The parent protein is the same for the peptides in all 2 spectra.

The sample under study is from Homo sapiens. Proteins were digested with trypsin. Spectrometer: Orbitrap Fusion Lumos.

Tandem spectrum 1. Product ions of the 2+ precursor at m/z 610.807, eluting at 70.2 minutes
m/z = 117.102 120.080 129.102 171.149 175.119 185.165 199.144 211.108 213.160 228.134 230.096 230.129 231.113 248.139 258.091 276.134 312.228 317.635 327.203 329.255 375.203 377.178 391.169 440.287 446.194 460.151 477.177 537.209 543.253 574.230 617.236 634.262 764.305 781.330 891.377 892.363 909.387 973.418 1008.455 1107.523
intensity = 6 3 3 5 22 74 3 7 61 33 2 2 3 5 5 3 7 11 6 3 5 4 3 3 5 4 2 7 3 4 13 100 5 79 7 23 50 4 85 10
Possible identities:
- IVVQFPC[+57.0215]SDR [0.99]
Annotated peaks: y_5 at 634.262, y_8 at 1008.455, y_6 at 781.330, a_2 at 185.165, b_2 at 213.160, y_7 at 909.387, internal VQ at 228.134, y_7-NH3 at 892.363, y_1 at 175.119, y_5-NH3 at 617.236, y_5²⁺ at 317.635, y_9 at 1107.523, y_7-H2O at 891.377, b_3 at 312.228, y_4 at 537.209, internal VVQ at 327.203, y_6-NH3 at 764.305, internal VQF at 375.203, internal VV-CO at 171.149, internal QF-CO at 248.139, internal PC[+57.0215] at 258.091, y_7-H2O²⁺ at 446.194, y_3 at 377.178, internal PC[+57.0215]SD at 460.151, y_6²⁺ at 391.169, internal QF at 276.134, internal VV at 199.144, b_4 at 440.287, imm. F at 120.080, internal PC[+57.0215]-CO at 230.096

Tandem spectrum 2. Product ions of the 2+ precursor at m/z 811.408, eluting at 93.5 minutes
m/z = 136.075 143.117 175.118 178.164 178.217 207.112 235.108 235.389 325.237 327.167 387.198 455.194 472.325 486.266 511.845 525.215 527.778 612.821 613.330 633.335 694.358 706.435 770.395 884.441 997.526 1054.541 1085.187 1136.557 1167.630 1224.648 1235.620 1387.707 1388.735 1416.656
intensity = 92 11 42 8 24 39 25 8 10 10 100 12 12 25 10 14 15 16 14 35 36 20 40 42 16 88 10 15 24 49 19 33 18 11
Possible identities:
- YAYGLGLNHFVPDR [0.99]
Annotated peaks: y_3 at 387.198, imm. Y at 136.075, y_9 at 1054.541, y_11 at 1224.648, y_7 at 884.441, y_1 at 175.118, y_6 at 770.395, a_2 at 207.112, y_12²⁺ at 694.358, y_5 at 633.335, y_12 at 1387.707, y_4 at 486.266, b_2 at 235.108, y_10 at 1167.630, b_11 at 1235.620, y_11²⁺ at 612.821, y_8 at 997.526, y_9²⁺ at 527.778, b_10 at 1136.557, b_4 at 455.194

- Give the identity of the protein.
  Retinoid isomerohydrolase (RPE65, Q16518).

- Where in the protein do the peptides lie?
  IVVQFPCSDR (225-234), YAYGLGLNHFVPDR (433-446).

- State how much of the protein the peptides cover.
  In residues: 24 of 533, or 5%.